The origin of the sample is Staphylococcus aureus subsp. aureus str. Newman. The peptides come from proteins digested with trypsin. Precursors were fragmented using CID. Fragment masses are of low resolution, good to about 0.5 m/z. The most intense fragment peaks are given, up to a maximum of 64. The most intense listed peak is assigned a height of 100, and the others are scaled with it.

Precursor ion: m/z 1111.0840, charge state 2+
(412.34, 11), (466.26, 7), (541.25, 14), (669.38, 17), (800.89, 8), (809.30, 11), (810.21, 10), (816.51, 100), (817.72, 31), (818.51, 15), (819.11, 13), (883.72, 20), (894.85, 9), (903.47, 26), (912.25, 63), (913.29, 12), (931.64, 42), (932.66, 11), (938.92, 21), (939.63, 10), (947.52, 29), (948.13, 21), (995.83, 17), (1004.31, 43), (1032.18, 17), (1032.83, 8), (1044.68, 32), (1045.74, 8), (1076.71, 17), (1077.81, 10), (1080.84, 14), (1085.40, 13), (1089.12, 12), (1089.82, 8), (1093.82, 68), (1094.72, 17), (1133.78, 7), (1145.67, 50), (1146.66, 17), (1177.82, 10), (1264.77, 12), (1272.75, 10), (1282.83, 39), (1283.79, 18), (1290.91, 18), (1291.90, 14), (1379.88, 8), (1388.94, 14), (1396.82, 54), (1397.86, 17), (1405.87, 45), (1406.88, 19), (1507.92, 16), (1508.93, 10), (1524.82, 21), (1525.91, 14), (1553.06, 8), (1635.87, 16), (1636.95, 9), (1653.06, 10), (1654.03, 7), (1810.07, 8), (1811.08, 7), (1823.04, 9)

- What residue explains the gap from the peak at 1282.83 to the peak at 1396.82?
  Subtraction gives 113.99, which matches the residue mass of asparagine (N) (114.04).

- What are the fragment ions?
  y3 at 412.34, y5 at 669.38, y6 at 816.51, y7 at 931.64, y8 at 1044.68, y9 at 1145.67, y10 at 1282.83, y11 at 1396.82, y12 at 1524.82, y14²⁺ at 883.72, y15 at 1823.04, y15²⁺ at 912.25, y16²⁺ at 947.52, y17²⁺ at 1004.31, b9 at 939.63, b10 at 1076.71, b11 at 1177.82, b12 at 1290.91, b13 at 1405.87, b14 at 1553.06, b16 at 1810.07, y10-H2O at 1264.77, y11-NH3 at 1379.88, y12-NH3 at 1507.92, y13-NH3 at 1635.87, b12-H2O at 1272.75, y7+i at 932.66, y8+i at 1045.74, b10+i at 1077.81, y9+i at 1146.66, y10+i at 1283.79, b12+i at 1291.90, y11+i at 1397.86, b13+i at 1406.88, y12-NH3+i at 1508.93, y12+i at 1525.91, y13-NH3+i at 1636.95, b16+i at 1811.08

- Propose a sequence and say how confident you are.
  TLLAGLQQNHTLDFQEQVR[Label:13C(6)15N(4)] 0.99

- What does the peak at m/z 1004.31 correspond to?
  For m/z 1004.31, the assignment is y17²⁺: the last 17 residues (LAGLQQNHTLDFQEQVR), charge 2+.

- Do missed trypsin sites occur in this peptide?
  There are none.

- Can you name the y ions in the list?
  y3, y5, y6, y7, y8, y9, y10, y11, y12, y14, y15, y16 and y17.